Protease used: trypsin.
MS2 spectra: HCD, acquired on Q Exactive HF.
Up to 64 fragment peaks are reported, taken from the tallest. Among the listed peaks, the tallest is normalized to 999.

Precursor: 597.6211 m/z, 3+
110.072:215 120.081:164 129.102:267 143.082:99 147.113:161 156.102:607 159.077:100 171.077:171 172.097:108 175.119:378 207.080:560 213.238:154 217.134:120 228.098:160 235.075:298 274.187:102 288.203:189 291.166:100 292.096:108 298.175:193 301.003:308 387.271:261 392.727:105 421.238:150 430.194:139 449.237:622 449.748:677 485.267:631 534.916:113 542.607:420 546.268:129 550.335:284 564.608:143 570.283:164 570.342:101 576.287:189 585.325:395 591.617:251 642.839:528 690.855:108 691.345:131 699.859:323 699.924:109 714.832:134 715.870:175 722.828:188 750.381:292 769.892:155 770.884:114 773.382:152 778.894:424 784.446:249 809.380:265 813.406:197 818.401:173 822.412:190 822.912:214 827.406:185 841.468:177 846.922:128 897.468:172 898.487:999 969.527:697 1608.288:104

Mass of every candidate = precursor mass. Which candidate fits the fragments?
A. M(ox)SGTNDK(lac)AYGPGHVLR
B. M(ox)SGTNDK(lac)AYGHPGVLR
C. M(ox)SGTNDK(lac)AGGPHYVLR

Answer: C

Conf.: 90%
Peak assignments:
898.487  y8
969.527  y9
449.748  y8++
485.267  y9++
207.080  a2
642.839  y11++
778.894  y14++
585.325  y10++
175.119  y1
699.859  y12++
235.075  b2
750.381  y13++
550.335  y4
387.271  y3
591.617  precursor-H2O+++
784.446  y6
110.072  imm. H
822.912  y15++ isotope
813.406  y15-H2O++
822.412  y15++
576.287  precursor-CH4SO+++
288.203  y2
841.468  y7
171.077  b2-CH4SO
228.098  b3-CH4SO
769.892  y14-H2O++
421.238  y7++
430.194  internal-NDK(lac)
691.345  y12-NH3++
690.855  y12-H2O++
292.096  b3
392.727  y6++
159.077  internal-GT